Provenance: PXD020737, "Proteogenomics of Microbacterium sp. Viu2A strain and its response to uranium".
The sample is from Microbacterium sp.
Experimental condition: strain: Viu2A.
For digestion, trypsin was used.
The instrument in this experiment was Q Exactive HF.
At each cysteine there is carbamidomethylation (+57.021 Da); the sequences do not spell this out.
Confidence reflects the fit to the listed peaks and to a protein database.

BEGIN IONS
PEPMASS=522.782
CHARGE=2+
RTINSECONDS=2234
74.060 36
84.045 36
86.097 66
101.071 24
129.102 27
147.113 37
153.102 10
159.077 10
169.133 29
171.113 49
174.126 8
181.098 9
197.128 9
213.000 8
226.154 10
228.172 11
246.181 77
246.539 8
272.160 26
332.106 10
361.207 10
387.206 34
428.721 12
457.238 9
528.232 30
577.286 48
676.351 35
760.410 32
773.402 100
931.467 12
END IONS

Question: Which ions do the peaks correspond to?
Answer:
773.40 y7
246.18 y2
86.10 L/I immonium
171.11 b2
577.29 y5
147.11 y1
74.06 T immonium
676.35 y6
387.21 y7++
528.23 int. PVTDD
169.13 int. PV-CO
129.10 y1-H2O
272.16 b3
428.72 y8-H2O++
931.47 y9
228.17 y2-H2O
332.11 int. TDD
153.10 b2-H2O
159.08 int. GT
361.21 y3
197.13 int. PV
457.24 y9-H2O++

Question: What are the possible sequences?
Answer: LGTPVTDDVK [very high]

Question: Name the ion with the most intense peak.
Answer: For m/z 773.402, the assignment is y7: the last 7 residues (PVTDDVK), charge 1+.

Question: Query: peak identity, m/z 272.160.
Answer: It is b3 at m/z 272.160: the first 3 residues (LGT), charge 1+.

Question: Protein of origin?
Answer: S9 family peptidase (PWF71_09785, A0AAJ5SJN0, Microbacterium maritypicum), residues 215 to 224; number of other genes with the same peptide: 3.